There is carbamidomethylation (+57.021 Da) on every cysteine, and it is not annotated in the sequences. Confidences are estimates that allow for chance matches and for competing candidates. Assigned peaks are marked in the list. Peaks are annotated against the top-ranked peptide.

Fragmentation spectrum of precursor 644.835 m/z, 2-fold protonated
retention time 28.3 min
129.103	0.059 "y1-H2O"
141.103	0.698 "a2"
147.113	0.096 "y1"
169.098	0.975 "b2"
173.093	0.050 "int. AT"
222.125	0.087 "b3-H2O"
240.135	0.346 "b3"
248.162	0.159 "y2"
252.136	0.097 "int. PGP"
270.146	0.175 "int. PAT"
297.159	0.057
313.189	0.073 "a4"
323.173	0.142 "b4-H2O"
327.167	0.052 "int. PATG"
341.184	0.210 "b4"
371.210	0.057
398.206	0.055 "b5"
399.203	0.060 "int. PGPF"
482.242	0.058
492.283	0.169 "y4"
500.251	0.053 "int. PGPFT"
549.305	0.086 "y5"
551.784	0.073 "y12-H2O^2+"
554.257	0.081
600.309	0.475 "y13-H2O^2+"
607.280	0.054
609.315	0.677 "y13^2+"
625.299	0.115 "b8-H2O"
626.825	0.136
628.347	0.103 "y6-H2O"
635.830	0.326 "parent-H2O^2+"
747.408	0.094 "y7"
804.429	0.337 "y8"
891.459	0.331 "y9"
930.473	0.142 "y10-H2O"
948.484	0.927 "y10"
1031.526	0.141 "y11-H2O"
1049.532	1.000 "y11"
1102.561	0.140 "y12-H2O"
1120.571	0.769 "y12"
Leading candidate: APATGSGTPGPFTK
ID confidence: 99%
Close rivals: none
Modified residues: none | Elemental formula: C57H89N15O19 | Monoisotopic mass: 1287.6459 Da | Cleavages seen: 11 of 13

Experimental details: Sample species: Homo sapiens. Precursors were fragmented using HCD.